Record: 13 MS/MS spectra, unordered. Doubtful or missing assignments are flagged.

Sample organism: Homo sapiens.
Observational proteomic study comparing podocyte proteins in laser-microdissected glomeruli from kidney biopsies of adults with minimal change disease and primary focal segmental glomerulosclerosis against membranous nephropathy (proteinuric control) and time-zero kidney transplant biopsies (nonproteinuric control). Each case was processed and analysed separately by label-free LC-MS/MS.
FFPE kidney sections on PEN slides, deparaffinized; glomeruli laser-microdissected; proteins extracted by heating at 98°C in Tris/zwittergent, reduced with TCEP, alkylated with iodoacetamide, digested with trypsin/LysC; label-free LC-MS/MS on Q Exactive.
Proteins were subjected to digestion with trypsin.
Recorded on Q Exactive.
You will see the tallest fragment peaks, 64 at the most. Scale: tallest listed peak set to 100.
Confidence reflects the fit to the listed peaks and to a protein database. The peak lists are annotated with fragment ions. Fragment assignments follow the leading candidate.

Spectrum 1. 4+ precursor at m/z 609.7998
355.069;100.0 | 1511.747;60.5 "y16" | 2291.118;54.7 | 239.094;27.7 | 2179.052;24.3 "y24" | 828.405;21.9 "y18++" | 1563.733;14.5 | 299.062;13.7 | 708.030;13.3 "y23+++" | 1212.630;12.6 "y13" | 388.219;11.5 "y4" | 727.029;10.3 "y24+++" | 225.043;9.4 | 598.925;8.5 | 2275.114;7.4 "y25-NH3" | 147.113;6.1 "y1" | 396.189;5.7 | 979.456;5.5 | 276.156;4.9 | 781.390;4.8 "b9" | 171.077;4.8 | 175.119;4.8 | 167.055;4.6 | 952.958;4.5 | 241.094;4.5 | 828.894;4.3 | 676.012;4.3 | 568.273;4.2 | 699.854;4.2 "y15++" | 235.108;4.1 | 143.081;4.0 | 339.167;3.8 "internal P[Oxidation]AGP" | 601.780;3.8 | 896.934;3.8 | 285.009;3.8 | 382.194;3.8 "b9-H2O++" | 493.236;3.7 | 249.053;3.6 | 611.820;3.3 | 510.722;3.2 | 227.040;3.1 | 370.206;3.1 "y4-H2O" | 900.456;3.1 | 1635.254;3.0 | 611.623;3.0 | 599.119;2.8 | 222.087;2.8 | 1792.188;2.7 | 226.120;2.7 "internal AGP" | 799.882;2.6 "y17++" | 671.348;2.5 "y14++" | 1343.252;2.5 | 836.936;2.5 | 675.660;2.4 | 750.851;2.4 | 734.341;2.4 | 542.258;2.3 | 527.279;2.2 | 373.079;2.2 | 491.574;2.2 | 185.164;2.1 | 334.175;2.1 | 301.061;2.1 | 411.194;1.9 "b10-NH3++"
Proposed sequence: GSP[Oxidation]GP[Oxidation]AGPKGSP[Oxidation]GEAGRP[Oxidation]GEAGLP[Oxidation]GAK
ID confidence: 15%
Other possibilities: GSP[Oxidation]GPAGP[Oxidation]KGSP[Oxidation]GEAGRP[Oxidation]GEAGLP[Oxidation]GAK (15%); another sequence or form (70%)
The fragments leave the site open.

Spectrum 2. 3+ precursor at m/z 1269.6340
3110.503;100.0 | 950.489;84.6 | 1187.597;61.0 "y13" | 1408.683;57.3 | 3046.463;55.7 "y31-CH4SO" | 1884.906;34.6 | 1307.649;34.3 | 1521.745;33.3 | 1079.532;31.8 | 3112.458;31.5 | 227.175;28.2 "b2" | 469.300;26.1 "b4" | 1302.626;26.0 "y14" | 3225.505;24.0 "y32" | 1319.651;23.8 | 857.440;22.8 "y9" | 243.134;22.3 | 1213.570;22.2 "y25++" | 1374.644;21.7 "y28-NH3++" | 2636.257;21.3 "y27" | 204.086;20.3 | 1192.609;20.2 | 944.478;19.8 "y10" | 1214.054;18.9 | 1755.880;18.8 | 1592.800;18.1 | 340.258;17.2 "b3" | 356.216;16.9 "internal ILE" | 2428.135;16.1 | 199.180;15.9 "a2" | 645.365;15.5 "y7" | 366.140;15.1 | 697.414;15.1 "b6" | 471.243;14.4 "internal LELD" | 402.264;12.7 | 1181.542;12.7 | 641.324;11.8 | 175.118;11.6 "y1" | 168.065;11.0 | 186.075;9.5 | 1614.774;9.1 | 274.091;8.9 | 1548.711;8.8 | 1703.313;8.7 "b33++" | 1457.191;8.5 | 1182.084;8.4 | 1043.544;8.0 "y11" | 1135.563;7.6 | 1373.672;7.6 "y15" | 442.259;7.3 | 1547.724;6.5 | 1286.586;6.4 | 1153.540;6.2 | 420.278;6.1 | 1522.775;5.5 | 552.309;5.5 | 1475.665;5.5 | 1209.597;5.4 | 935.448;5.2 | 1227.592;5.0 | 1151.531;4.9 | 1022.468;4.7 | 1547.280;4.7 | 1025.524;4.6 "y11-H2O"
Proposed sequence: LILELDPTFEPIPTHM[Oxidation]NALGSQAN[Deamidated]GSVSPDSVGGGLR
ID confidence: 60%
Other possibilities: LILELDPTFEPIP[Oxidation]THMNALGSQAN[Deamidated]GSVSPDSVGGGLR (30%); another sequence or form (10%)
The fragments leave the site open.
Source protein: Tensin-3 (TNS3, Q68CZ2) | Location: 705-741 | Protein's organism: Homo sapiens

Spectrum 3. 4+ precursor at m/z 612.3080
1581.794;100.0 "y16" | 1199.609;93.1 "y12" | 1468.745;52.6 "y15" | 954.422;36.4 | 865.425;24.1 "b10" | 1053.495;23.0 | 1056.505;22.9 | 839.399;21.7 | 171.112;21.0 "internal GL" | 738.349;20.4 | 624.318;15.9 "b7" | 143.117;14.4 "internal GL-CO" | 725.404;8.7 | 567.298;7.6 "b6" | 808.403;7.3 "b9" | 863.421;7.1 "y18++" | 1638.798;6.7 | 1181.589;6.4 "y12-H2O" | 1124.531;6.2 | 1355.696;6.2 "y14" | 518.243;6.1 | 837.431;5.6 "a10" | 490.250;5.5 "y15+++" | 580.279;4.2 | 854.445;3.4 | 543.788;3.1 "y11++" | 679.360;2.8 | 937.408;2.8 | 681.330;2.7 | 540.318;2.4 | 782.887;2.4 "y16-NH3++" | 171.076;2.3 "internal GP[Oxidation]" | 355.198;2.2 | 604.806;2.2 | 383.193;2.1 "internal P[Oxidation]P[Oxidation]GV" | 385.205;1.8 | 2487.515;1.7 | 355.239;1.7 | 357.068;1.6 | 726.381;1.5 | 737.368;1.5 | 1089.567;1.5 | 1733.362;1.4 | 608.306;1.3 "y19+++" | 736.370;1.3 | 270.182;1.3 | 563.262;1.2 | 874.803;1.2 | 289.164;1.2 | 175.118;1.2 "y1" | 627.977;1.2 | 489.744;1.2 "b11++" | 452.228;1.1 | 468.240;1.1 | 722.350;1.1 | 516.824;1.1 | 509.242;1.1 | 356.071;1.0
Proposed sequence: GARGPQGPSGP[Oxidation]P[Oxidation]GVP[Oxidation]GSP[Oxidation]GSSRPGLR
ID confidence: 20%
Other possibilities: GARGPQGPSGP[Oxidation]P[Oxidation]GVP[Oxidation]GSPGSSRP[Oxidation]GLR (20%); another sequence or form (60%)
The fragments leave the site open.

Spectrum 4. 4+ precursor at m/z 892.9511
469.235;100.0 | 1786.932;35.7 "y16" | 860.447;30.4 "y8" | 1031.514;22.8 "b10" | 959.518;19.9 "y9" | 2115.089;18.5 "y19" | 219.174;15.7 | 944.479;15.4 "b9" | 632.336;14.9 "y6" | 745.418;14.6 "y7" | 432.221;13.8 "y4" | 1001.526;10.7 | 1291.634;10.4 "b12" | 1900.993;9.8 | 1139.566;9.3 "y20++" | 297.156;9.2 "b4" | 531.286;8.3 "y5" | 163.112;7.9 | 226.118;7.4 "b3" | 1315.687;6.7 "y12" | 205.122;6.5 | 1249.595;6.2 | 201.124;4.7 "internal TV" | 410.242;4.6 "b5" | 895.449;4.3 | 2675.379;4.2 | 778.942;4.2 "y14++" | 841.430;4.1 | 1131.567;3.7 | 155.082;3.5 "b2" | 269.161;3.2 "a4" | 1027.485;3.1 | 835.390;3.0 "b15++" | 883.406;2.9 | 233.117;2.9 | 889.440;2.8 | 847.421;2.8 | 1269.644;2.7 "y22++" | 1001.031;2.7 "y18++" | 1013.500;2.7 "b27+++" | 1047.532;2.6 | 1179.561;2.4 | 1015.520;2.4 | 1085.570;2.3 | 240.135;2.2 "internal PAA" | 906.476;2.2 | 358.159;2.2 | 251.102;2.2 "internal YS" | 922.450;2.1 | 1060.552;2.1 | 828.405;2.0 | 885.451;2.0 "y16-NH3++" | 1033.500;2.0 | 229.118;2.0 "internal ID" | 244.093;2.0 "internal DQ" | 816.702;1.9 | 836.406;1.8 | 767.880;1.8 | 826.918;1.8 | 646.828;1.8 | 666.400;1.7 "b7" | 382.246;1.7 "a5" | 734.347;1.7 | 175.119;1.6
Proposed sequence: GPAAIQKN[Deamidated]YSPYYNTIDDLKDQIVDLTVGNNK
ID confidence: 90%
Other possibilities: GPAAIQ[Deamidated]KNYSPYYNTIDDLKDQIVDLTVGNNK (5%)
The fragments leave the site open.
Source protein: Keratin, type I cytoskeletal 9 (KRT9, P35527) | Location: 193-224 | Protein's organism: Homo sapiens

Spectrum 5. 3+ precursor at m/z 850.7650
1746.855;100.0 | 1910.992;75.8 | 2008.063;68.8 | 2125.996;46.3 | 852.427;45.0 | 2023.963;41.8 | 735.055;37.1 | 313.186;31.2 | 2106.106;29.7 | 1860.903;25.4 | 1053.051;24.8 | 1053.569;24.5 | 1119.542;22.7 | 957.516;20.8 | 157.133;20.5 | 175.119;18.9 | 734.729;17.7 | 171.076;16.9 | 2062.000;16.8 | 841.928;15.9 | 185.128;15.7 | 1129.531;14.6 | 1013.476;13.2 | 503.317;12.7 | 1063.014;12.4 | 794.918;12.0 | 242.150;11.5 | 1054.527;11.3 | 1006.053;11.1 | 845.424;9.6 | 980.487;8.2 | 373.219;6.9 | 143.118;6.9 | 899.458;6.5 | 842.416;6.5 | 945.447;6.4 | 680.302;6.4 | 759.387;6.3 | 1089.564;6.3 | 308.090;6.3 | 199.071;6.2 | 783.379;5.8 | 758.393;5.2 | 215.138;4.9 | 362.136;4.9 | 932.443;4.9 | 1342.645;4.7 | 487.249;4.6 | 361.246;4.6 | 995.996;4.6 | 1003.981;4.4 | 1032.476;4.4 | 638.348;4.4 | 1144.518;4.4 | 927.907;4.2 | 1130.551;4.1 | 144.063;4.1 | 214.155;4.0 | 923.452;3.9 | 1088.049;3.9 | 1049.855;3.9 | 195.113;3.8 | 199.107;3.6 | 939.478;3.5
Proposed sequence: unassigned

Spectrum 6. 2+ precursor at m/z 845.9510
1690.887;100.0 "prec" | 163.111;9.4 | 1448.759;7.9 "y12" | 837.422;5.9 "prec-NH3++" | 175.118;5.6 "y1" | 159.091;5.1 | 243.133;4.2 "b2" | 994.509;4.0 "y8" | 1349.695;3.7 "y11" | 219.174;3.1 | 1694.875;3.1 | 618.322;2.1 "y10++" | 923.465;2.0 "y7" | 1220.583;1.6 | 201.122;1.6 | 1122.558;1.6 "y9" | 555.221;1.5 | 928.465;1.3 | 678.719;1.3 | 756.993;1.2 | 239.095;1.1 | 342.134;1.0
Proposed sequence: LEVNLQAMK[Methyl]AQFER
ID confidence: 60%
Other possibilities: LEVNLQAMKAQFE[Methyl]R (20%); another sequence or form (20%)
The fragments leave the site open.
Source protein: Myosin-9 (MYH9, P35579) | Location: 1558-1571 | Protein's organism: Homo sapiens

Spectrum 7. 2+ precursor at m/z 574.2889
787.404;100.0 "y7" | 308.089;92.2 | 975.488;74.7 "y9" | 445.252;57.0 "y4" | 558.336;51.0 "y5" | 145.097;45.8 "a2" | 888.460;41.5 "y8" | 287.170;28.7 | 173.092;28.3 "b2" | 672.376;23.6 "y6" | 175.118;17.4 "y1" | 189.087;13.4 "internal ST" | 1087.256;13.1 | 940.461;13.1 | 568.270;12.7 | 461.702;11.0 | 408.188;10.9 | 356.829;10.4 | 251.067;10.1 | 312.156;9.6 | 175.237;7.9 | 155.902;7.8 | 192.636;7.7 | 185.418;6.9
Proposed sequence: TASTN[Deamidated]NIAQAR
ID confidence: 95%
Source protein: Guanine nucleotide-binding protein G(I)/G(S)/G(O) subunit gamma-12 (GNG12, Q9UBI6) | Location: 5-15 | Protein's organism: Homo sapiens

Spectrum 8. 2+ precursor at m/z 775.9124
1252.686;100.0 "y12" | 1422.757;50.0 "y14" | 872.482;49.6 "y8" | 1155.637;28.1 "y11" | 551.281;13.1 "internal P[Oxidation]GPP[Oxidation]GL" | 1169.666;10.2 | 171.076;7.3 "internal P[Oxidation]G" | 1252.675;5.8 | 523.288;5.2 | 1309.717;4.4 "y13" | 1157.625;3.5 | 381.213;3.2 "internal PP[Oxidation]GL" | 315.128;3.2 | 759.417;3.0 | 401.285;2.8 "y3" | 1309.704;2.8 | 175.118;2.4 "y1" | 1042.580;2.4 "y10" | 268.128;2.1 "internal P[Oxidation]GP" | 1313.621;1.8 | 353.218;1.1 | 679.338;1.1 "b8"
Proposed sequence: GAP[Oxidation]GPP[Oxidation]GLP[Oxidation]GSVDLLR
ID confidence: 75%
Other possibilities: another sequence or form (25%)

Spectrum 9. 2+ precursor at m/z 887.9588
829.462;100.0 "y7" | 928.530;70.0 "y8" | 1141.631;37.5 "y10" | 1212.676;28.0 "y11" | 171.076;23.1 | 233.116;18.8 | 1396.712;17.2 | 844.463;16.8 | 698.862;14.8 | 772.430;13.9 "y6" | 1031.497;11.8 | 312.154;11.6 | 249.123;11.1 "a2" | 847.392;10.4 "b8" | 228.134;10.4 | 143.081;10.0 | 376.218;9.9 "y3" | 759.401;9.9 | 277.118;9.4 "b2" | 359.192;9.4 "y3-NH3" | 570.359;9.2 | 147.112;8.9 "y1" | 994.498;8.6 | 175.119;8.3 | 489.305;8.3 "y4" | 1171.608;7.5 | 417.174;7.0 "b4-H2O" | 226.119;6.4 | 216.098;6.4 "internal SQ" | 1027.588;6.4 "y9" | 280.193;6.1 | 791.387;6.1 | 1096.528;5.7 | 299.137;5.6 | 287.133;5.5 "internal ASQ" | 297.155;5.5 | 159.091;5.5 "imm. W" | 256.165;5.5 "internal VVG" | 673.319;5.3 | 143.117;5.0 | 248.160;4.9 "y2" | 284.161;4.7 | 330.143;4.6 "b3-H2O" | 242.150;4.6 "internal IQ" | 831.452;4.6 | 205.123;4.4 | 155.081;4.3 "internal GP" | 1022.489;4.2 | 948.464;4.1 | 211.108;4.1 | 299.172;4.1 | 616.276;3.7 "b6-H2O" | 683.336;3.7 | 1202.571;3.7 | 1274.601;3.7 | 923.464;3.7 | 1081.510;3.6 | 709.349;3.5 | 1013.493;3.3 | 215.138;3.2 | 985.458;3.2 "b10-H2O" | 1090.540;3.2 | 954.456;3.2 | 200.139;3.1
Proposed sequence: Q[Deamidated]FASQANVVGPWIQTK
ID confidence: 99%
Source protein: Alpha-actinin-4 (ACTN4, O43707) | Location: 653-668 | Protein's organism: Homo sapiens

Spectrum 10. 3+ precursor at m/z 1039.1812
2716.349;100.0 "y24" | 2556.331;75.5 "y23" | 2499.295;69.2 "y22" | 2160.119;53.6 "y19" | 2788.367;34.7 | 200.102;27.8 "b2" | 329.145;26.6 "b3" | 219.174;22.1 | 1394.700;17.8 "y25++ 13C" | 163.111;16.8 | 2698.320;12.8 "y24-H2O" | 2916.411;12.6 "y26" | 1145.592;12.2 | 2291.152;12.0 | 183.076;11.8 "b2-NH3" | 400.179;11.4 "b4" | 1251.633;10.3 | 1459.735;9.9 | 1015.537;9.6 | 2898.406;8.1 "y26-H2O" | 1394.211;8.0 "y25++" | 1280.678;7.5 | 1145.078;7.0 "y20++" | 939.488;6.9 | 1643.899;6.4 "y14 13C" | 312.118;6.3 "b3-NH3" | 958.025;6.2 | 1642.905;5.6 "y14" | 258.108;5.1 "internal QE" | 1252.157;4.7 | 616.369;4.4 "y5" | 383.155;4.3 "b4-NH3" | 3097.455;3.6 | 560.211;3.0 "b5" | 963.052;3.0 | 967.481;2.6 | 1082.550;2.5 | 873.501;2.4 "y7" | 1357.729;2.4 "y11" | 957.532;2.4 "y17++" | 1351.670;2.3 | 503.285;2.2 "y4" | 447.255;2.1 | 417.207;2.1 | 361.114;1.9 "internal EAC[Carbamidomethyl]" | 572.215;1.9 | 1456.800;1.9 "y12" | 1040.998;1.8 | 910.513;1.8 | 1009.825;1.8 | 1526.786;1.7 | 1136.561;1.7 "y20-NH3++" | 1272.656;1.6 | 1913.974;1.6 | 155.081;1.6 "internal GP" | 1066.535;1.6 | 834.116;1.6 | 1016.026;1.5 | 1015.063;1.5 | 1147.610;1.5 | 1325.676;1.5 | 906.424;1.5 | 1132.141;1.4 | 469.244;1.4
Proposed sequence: AQEAC[Carbamidomethyl]GPLEMDSALSVVQNLEK[Methyl]DLQEVK
ID confidence: 65%
Other possibilities: AQEAC[Carbamidomethyl]GPLEMDSALSVVQNLEKD[Methyl]LQEVK (20%)
The fragments leave the site open.
Source protein: Talin-1 (TLN1, Q9Y490) | Location: 1041-1068 | Protein's organism: Homo sapiens

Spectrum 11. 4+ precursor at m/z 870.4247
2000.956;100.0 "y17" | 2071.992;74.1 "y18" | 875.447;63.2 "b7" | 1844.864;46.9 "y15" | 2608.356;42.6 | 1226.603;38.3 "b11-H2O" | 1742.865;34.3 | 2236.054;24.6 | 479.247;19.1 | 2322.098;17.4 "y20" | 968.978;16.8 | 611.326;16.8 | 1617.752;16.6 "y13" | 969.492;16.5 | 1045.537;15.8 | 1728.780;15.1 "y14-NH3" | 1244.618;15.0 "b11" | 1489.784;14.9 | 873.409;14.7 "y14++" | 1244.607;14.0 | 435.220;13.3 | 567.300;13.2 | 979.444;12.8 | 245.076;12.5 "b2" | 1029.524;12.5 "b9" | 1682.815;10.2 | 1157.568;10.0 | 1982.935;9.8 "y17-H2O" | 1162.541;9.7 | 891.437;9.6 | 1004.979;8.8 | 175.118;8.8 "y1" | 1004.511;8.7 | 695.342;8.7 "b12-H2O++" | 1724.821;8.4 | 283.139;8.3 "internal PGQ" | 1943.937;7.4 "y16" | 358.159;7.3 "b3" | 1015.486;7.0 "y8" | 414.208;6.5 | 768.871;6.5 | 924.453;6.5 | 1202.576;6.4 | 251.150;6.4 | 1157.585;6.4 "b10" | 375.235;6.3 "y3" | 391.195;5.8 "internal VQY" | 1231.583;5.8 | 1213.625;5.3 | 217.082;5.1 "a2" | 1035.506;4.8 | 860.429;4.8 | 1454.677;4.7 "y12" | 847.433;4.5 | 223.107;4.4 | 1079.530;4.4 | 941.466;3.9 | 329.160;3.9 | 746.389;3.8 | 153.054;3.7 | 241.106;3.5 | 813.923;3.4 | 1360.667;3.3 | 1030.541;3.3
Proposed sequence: DELVK[Methyl]FEPGQSYAGVVQYSHSQM[Oxidation]QEHVSLR
ID confidence: 65%
Other possibilities: DELVKFE[Methyl]PGQSYAGVVQYSHSQM[Oxidation]QEHVSLR (20%); another sequence or form (15%)
The fragments leave the site open.
Source protein: Collagen alpha-1(VI) chain (COL6A1, P12109) | Location: 648-677 | Protein's organism: Homo sapiens

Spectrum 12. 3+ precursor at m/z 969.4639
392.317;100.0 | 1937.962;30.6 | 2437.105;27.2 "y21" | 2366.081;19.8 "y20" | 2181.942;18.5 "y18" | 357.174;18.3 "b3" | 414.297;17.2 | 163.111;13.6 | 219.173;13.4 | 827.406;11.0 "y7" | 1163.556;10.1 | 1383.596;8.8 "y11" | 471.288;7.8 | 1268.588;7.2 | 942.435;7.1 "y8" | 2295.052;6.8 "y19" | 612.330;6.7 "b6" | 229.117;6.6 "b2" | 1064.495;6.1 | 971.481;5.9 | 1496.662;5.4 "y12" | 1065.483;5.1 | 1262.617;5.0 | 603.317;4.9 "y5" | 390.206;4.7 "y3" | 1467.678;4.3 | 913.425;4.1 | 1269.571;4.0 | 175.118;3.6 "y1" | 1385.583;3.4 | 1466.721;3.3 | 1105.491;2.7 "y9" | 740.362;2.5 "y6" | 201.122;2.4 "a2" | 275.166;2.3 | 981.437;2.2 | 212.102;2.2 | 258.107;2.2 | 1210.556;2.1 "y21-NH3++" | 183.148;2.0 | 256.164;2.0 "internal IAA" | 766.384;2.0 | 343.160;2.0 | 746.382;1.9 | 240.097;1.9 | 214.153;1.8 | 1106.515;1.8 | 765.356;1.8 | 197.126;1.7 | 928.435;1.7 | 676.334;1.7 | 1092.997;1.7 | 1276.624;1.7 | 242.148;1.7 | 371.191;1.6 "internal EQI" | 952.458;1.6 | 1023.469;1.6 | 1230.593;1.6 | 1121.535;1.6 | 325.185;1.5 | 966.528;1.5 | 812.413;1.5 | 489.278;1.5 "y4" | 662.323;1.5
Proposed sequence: VEQIAAIAQELN[Deamidated]ELDYYDSHNVNTR
ID confidence: 70%
Other possibilities: VEQIAAIAQ[Deamidated]ELNELDYYDSHNVNTR (25%)
The fragments leave the site open.
Source protein: Alpha-actinin-4 (ACTN4, O43707) | Location: 470-494 | Protein's organism: Homo sapiens

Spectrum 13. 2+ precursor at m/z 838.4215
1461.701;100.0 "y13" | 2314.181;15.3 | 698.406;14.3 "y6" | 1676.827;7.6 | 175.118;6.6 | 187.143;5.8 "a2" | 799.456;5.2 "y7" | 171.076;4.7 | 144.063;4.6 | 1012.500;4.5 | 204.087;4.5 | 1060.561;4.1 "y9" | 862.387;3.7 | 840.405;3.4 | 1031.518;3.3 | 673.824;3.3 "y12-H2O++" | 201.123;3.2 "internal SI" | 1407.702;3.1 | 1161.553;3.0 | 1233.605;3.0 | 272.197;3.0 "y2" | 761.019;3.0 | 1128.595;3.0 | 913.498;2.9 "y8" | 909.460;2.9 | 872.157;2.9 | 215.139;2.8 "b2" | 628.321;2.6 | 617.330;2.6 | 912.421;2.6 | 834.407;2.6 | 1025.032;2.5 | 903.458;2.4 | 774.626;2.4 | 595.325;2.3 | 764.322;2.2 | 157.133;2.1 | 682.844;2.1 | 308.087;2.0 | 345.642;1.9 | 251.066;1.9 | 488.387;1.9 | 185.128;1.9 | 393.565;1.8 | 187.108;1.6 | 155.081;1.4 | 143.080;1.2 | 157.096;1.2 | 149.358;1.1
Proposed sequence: TLPSGC[Carbamidomethyl]FNTPSIEK[Dimethyl]P
ID confidence: 40%
Other possibilities: another sequence or form (60%)